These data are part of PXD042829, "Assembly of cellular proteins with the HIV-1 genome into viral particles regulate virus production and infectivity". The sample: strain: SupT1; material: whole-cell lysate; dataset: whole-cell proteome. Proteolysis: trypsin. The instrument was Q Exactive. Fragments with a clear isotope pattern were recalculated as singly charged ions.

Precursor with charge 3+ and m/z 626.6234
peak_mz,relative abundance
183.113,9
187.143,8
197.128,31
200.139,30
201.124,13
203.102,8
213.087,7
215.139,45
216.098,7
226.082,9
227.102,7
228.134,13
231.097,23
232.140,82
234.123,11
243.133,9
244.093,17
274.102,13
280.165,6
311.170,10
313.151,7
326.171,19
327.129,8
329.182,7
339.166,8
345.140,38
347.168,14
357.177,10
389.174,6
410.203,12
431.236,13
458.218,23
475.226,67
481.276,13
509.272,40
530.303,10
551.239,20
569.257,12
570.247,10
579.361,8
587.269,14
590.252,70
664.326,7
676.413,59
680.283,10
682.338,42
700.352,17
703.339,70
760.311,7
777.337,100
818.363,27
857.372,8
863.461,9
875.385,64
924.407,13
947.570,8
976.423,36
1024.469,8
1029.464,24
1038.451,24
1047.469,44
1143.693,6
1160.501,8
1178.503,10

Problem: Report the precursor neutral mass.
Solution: In daltons, 1876.848, from (m/z − 1.00728) × 3.

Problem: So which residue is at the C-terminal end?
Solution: Arginine, symbol R.

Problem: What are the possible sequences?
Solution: EITENLMATGDLDQDGR - 0.99

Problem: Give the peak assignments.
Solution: 232.140 y2, 347.168 y3, 475.226 y4, 590.252 y5, 703.339 y6, 818.363 y7, 875.385 y8, 976.423 y9, 1047.469 y10, 1178.503 y11, 243.133 b2, 587.269 b5, 700.352 b6, 857.372 y8-H2O, 1029.464 y10-H2O, 1160.501 y11-H2O, 326.171 b3-H2O, 569.257 b5-H2O, 570.247 b5-NH3, 682.338 b6-H2O, 215.139 a2, 200.139 internal-NL-CO, 203.102 internal-TE-CO, 213.087 internal-TE-H2O, 216.098 internal-EN-CO, 226.082 internal-EN-H2O, 228.134 internal-NL, 231.097 internal-TE, 244.093 internal-EN, 274.102 internal-TGD, 327.129 internal-TEN-H2O, 339.166 internal-ENL-H2O, 345.140 internal-TEN, 357.177 internal-ENL

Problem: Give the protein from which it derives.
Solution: Plastin-2 (LCP1, P13796), residues 52 to 68.